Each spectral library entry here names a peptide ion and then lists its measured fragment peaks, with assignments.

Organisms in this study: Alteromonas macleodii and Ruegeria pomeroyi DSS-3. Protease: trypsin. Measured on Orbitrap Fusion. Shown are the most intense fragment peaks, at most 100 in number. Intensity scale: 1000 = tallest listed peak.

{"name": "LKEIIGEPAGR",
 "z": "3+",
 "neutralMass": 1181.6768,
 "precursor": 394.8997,
 "Mz": [155.081, 158.092, 159.076, 169.061, 169.097, 170.045, 171.113, 172.108, 175.119, 181.097, 186.087, 187.071, 195.113, 197.129, 197.165, 199.180, 200.619, 209.092, 214.116, 215.114, 215.139, 226.119, 226.154, 228.663, 232.140, 235.144, 240.133, 242.186, 243.136, 250.119, 252.134, 254.150, 258.145, 262.694, 268.128, 270.181, 272.172, 276.131, 278.153, 285.204, 286.148, 293.222, 299.208, 300.156, 303.177, 314.677, 323.208, 327.203, 329.156, 330.108, 340.198, 343.162, 343.232, 351.203, 353.219, 356.218, 357.194, 371.229, 372.193, 375.213, 382.219, 383.201, 385.190, 399.224, 400.230, 410.240, 413.238, 427.156, 428.250, 429.182, 434.243, 439.292, 444.183, 456.245, 456.318, 482.252, 484.313, 490.278, 511.261, 513.270, 529.271, 531.295, 539.283, 541.336, 547.334, 557.271, 558.267, 561.316, 568.279, 585.285, 586.294, 618.372, 628.348, 642.381, 652.368, 654.421, 670.376, 675.359, 699.376, 717.439],
 "rel": [45, 80, 31, 19, 59, 58, 24, 35, 169, 15, 23, 87, 28, 24, 22, 24, 394, 17, 16, 52, 50, 27, 23, 27, 129, 16, 34, 79, 39, 30, 22, 87, 20, 47, 26, 15, 20, 16, 44, 21, 62, 22, 17, 32, 408, 28, 16, 16, 46, 19, 33, 35, 18, 19, 48, 18, 18, 132, 37, 17, 50, 96, 23, 103, 1000, 15, 17, 22, 55, 21, 20, 28, 423, 37, 40, 19, 91, 20, 32, 19, 29, 109, 25, 72, 31, 131, 19, 18, 67, 18, 164, 95, 59, 22, 17, 25, 66, 24, 17, 33],
 "label": ["", "y1-NH3", "internal-GE-CO", "internal-GE-H2O", "internal-PA", "", "internal-IG", "", "y1", "", "", "internal-GE", "", "", "", "", "y4++", "", "", "y2-NH3", "internal-EI-CO", "internal-PAG", "", "", "y2", "", "internal-KE-H2O", "b2", "internal-EI", "", "", "", "internal-KE", "", "", "", "", "", "", "", "y3-NH3", "", "", "internal-IGE", "y3", "", "", "", "", "", "", "", "a3", "", "b3-H2O", "internal-EII", "", "b3", "", "", "y4-H2O", "y4-NH3", "", "", "y4", "", "internal-EIIG", "", "", "", "", "", "", "", "a4", "", "b4", "", "y5-H2O", "", "y5", "", "", "", "", "", "", "", "y6-H2O", "", "y6", "", "", "", "", "b6", "", "", "y7", ""]}
Posterior probability: 0.99

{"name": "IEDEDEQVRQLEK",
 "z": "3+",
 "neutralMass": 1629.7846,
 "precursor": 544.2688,
 "Mz": [157.097, 175.119, 181.061, 197.128, 199.071, 215.139, 217.082, 227.066, 240.098, 240.134, 243.134, 245.077, 258.145, 276.155, 304.161, 338.097, 342.093, 355.202, 356.108, 357.188, 358.154, 360.103, 364.208, 373.135, 374.118, 384.235, 389.239, 406.754, 442.277, 450.767, 452.719, 453.124, 470.272, 471.135, 487.298, 489.146, 499.293, 500.273, 506.283, 515.288, 517.238, 517.301, 527.294, 572.801, 574.753, 598.367, 600.179, 617.204, 626.362, 628.314, 631.775, 637.322, 655.396, 656.374, 661.291, 667.293, 673.398, 685.830, 686.324, 694.835, 696.324, 697.319, 723.835, 727.415, 750.351, 750.851, 754.425, 755.433, 757.350, 759.357, 772.466, 788.355, 872.373, 883.482, 900.525, 970.502, 972.434, 983.409, 998.488, 1000.434, 1011.561, 1012.550, 1016.491, 1029.569, 1030.585, 1085.519, 1111.467, 1113.515, 1127.548, 1129.477, 1144.595, 1214.565, 1224.548, 1225.536, 1242.557, 1260.572, 1273.634, 1343.615, 1353.594, 1371.603],
 "rel": [36, 96, 154, 84, 165, 1000, 342, 225, 41, 127, 371, 539, 364, 234, 108, 51, 40, 55, 122, 129, 36, 169, 69, 67, 49, 37, 85, 47, 79, 59, 68, 38, 96, 108, 54, 95, 48, 41, 83, 257, 64, 51, 67, 211, 42, 90, 59, 46, 45, 157, 79, 254, 36, 87, 68, 173, 329, 46, 72, 716, 64, 55, 87, 51, 263, 265, 83, 84, 36, 572, 228, 55, 89, 126, 221, 36, 36, 62, 104, 123, 43, 50, 38, 155, 69, 86, 52, 128, 110, 72, 196, 120, 49, 52, 275, 50, 46, 37, 68, 141],
 "label": ["", "", "", "", "", "a2", "internal-ED-CO", "internal-ED-H2O", "", "", "b2", "internal-ED", "y2-H2O", "y2", "", "", "internal-DED-H2O", "", "internal-EDE-H2O", "", "", "internal-DED", "", "internal-DEQ", "internal-EDE", "internal-QVR", "y3", "", "", "y7++", "", "", "", "", "", "internal-EDED", "", "y4-NH3", "y8-H2O++", "y8++", "", "y4", "internal-RQLE", "y9++", "", "", "", "", "", "y10-H2O++", "", "y10++", "", "y5-NH3", "", "", "y5", "y11-H2O++", "y11-NH3++", "y11++", "", "", "", "", "y12-H2O++", "y12-H2O++ 13C", "", "y6-NH3", "", "y12++", "y6", "", "", "", "y7", "", "", "", "", "", "y8-H2O", "y8-NH3", "", "y8", "", "", "", "", "", "", "y9", "a10", "b10-H2O", "b10-NH3", "b10", "", "y10", "", "", ""]}
Posterior probability: 0.99

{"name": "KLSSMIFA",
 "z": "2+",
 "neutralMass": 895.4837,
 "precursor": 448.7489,
 "Mz": [155.081, 157.133, 158.092, 169.169, 171.113, 175.119, 177.102, 184.071, 185.129, 187.071, 191.117, 197.165, 199.180, 200.139, 201.123, 205.097, 211.143, 214.191, 215.122, 217.136, 218.150, 219.080, 219.113, 224.176, 227.175, 231.148, 233.165, 235.181, 237.123, 242.186, 245.131, 260.152, 261.159, 270.145, 276.134, 288.101, 288.152, 293.196, 303.177, 306.111, 311.208, 327.275, 329.218, 331.234, 332.163, 332.196, 332.237, 334.139, 335.141, 342.140, 343.200, 355.269, 359.166, 361.260, 365.218, 374.175, 391.199, 393.288, 398.240, 401.184, 416.250, 419.195, 434.216, 442.305, 457.272, 471.292, 473.286, 478.302, 480.312, 494.241, 501.283, 504.281, 511.265, 512.258, 519.298, 529.277, 547.290, 549.342, 558.302, 558.803, 573.342, 584.377, 614.372, 614.844, 615.350, 624.355, 625.350, 632.379, 642.364, 644.356, 660.374, 665.369, 666.370, 667.373, 694.359, 696.411, 753.428, 757.441, 779.450, 807.445],
 "rel": [35, 37, 52, 32, 51, 146, 104, 53, 36, 30, 50, 210, 183, 48, 66, 55, 32, 141, 76, 50, 212, 57, 60, 41, 34, 48, 83, 32, 1000, 134, 32, 37, 70, 67, 69, 199, 48, 49, 40, 235, 33, 72, 94, 32, 31, 69, 44, 69, 77, 46, 36, 67, 51, 37, 151, 32, 101, 30, 63, 101, 94, 325, 50, 32, 85, 126, 46, 78, 42, 30, 40, 32, 44, 46, 117, 213, 585, 164, 195, 253, 30, 89, 56, 81, 132, 43, 32, 399, 162, 130, 669, 68, 137, 186, 34, 47, 84, 40, 40, 43],
 "label": ["", "", "", "", "", "", "", "", "", "", "", "", "", "", "", "", "", "a2", "", "", "", "", "y2-H2O", "b2-H2O", "", "", "", "", "y2", "b2", "", "", "", "internal-LSS-H2O", "", "internal-SSM-H2O", "internal-LSS", "", "", "internal-SSM", "b3-H2O", "", "b3", "", "internal-SMI", "y3-H2O", "", "", "", "", "", "", "", "", "", "", "", "", "b4-H2O", "", "b4", "internal-LSSM", "", "", "", "", "", "", "", "", "", "", "", "", "a5", "b5-H2O", "b5", "", "", "", "", "", "", "", "", "", "", "a6", "b6-H2O", "", "b6", "", "", "", "", "", "", "", "a7", "b7"]}
Posterior probability: 0.99

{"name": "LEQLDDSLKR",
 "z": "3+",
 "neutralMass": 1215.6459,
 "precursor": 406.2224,
 "Mz": [152.107, 155.081, 157.108, 157.133, 158.092, 167.081, 169.134, 170.117, 171.076, 171.112, 173.128, 175.119, 183.113, 183.149, 185.056, 185.091, 195.076, 196.144, 197.128, 200.103, 201.123, 203.066, 212.104, 213.087, 214.155, 215.139, 223.071, 224.139, 225.123, 226.118, 227.115, 229.118, 231.060, 240.098, 241.080, 242.149, 243.134, 252.168, 258.108, 269.160, 271.176, 272.171, 278.153, 286.187, 288.203, 292.679, 297.155, 300.083, 300.676, 301.174, 303.213, 308.161, 309.682, 318.093, 325.187, 332.674, 336.155, 339.165, 340.148, 350.193, 353.181, 359.240, 367.196, 371.189, 375.237, 382.247, 396.208, 410.239, 415.192, 416.298, 423.738, 430.277, 435.234, 436.237, 454.192, 456.258, 470.254, 478.761, 479.257, 486.301, 487.298, 503.330, 528.277, 534.770, 542.207, 543.282, 567.329, 584.351, 600.346, 601.335, 618.357, 640.313, 679.327, 697.332, 699.378, 715.369, 716.359, 733.383, 846.467, 957.500],
 "rel": [19, 86, 13, 36, 42, 12, 16, 12, 11, 17, 25, 342, 100, 11, 15, 26, 16, 80, 146, 16, 191, 21, 25, 16, 53, 247, 16, 21, 48, 51, 11, 148, 24, 103, 15, 13, 64, 56, 50, 17, 20, 21, 17, 29, 30, 1000, 53, 16, 12, 12, 90, 26, 62, 17, 12, 21, 11, 18, 22, 20, 18, 70, 82, 14, 19, 18, 12, 23, 13, 61, 53, 162, 12, 15, 22, 11, 34, 144, 190, 15, 752, 222, 11, 49, 14, 50, 28, 797, 21, 17, 158, 17, 11, 39, 54, 35, 24, 297, 147, 11],
 "label": ["", "", "y1-H2O", "", "y1-NH3", "", "", "", "", "", "", "y1", "", "", "", "", "", "", "", "", "", "", "", "", "", "a2", "", "", "b2-H2O", "", "", "", "", "", "", "", "b2", "y4++", "", "", "", "", "", "y2-NH3", "", "", "", "internal-DDS-H2O", "y5-H2O++", "", "y2", "", "y5++", "internal-DDS", "", "", "", "", "", "", "b3-H2O", "", "y6++", "b3", "", "", "", "", "", "y3", "y7++", "", "", "", "", "", "", "y8-H2O++", "y8-NH3++", "y4-NH3", "", "y4", "", "", "", "y9-H2O++", "", "", "y5-H2O", "y5-NH3", "y5", "", "", "", "", "y6-H2O", "y6-NH3", "y6", "y7", "y8-NH3"]}
Posterior probability: 0.99